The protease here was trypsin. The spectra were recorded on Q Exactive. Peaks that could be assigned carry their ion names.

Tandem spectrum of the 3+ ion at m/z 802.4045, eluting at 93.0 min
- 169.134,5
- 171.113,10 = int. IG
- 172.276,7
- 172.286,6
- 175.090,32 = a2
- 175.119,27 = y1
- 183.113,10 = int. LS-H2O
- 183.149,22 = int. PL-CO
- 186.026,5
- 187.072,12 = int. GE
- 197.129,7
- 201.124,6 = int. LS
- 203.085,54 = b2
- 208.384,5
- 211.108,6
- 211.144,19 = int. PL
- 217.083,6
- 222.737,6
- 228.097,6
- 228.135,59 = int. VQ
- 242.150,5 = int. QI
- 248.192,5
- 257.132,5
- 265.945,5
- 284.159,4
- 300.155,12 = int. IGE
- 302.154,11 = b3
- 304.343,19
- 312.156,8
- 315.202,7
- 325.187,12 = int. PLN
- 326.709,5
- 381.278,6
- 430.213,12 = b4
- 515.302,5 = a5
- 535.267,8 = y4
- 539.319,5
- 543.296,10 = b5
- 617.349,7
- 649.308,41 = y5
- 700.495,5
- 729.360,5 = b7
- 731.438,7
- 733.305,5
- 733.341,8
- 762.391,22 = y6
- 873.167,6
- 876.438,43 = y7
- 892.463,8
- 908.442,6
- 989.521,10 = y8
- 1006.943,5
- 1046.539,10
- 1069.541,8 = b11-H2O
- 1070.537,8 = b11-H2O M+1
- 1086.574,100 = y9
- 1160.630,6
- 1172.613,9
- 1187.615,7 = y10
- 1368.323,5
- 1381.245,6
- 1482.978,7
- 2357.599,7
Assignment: AMVQIGELSASMTPLNINQMTR
Certainty: 99%
Modifications: none; Molecular formula: C100H173N29O33S3; Backbone bonds with an ion: 13 of 21; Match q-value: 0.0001